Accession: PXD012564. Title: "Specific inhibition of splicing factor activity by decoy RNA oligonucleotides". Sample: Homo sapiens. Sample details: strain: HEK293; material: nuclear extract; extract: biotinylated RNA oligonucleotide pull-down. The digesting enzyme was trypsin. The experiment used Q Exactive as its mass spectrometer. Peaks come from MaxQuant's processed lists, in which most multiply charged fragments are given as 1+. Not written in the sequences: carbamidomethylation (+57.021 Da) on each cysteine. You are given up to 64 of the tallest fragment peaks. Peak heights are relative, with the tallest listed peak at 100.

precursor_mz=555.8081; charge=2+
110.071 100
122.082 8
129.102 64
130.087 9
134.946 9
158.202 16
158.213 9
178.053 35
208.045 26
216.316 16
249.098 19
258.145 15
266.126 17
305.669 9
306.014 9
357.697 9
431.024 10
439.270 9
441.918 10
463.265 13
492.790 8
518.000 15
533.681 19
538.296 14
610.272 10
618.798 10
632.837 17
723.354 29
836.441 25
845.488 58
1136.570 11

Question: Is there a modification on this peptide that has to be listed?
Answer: Nope.

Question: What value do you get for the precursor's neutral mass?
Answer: It is 1109.602 Da, since (m/z − 1.00728) × 2 gives that value.

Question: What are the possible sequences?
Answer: HQACLLLQK, probability 99%

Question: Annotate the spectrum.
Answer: immonium H at 110.071; y1-H2O at 129.102; y1-NH3 at 130.087; b4++ at 249.098; y2-NH3 at 258.145; b2 at 266.126; b5 at 610.272; b6 at 723.354; b7 at 836.441; y7 at 845.488